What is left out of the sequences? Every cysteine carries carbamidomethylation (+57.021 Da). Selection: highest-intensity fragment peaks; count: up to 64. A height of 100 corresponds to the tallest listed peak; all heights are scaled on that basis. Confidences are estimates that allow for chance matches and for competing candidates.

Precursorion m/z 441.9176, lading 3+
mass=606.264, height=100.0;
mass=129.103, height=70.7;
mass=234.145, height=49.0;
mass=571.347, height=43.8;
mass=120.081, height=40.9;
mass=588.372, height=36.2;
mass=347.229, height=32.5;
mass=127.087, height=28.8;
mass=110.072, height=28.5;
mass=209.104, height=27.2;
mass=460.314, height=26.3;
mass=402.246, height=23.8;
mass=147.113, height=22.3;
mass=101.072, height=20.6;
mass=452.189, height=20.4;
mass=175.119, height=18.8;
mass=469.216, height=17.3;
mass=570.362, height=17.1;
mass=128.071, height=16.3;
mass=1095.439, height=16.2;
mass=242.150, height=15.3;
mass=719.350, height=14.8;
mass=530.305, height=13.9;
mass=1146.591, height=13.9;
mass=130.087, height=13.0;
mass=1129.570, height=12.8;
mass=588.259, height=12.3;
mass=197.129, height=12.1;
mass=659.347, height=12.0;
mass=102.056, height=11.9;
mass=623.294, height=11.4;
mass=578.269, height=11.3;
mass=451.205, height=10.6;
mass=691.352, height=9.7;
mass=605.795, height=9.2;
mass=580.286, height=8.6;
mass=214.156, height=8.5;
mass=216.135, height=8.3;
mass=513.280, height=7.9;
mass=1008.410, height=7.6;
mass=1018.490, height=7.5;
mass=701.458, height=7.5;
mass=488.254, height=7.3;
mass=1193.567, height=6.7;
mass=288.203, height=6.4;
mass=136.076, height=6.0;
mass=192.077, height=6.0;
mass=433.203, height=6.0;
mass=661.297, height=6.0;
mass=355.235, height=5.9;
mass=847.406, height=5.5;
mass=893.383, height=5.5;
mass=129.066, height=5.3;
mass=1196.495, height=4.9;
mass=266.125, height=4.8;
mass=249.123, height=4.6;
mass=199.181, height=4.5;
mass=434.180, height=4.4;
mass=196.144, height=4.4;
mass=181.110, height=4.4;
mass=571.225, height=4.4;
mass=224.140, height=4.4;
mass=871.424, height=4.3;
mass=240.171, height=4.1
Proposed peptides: {"AHGGEK[Carbamyl]IQIISK": "fairly confident"}
Mods: carbamylation on K6
Calculated monoisotopic mass: 1322.7306 Da
Precursor mass error: +0.2 ppm
Intensity explained: 60%
Bonds covered: 9 of 11
Residues the ladder does not order: A1-H2, G4-E5
Peaks accounted for:
- immonium Q, 101.072
- immonium E, 102.056
- immonium H, 110.072
- y1-H2O, 129.103
- y1-NH3, 130.087
- y1, 147.113
- a2, 181.110
- b2, 209.104
- int(IQ-CO), 214.156
- y2-H2O, 216.135
- y2, 234.145
- int(IQ), 242.150
- b3, 266.125
- y3, 347.229
- int(IQI), 355.235
- b5-H2O, 434.180
- b5, 452.189
- y4, 460.314
- y5-H2O, 570.362
- y5-NH3, 571.347
- y5, 588.372
- b6-NH3, 606.264
- b6, 623.294
- y6, 701.458
- b7-NH3, 719.350
- b8-NH3, 847.406

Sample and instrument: The sample was obtained from Enterobacter cloacae. Experimental condition: strain: ATCC 23355; material: cell lysate; extract: streptavidin enrichment of click-labelled proteins. Proteolytic enzyme: trypsin. The instrument in this experiment was Q Exactive Plus. Fragments with a clear isotope pattern were recalculated as singly charged ions.